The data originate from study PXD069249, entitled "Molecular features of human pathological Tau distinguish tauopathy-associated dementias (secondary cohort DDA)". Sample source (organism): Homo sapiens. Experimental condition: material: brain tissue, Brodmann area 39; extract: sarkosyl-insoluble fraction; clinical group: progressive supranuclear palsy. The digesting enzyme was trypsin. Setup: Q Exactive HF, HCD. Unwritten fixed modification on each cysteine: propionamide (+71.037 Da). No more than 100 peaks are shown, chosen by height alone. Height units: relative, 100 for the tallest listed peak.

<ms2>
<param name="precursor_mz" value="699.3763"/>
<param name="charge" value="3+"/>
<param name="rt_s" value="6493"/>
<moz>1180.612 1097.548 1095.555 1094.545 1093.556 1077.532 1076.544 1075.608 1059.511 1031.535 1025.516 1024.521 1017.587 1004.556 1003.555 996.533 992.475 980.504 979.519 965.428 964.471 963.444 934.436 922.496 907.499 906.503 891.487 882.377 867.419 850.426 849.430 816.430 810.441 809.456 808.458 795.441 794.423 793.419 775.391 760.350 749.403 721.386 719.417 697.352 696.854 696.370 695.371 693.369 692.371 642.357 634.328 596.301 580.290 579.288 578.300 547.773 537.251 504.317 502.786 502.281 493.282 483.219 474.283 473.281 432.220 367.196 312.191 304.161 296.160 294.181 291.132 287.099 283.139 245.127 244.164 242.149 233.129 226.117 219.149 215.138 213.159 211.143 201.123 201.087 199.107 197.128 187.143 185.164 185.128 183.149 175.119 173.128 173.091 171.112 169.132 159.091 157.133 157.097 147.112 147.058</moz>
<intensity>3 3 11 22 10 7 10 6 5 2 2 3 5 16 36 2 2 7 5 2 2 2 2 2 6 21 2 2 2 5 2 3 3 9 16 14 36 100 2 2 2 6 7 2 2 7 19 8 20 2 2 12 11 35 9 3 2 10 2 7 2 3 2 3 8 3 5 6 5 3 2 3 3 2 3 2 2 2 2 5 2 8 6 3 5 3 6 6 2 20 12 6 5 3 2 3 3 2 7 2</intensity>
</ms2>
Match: no peptide assigned
Observed mass: 2095.107 Da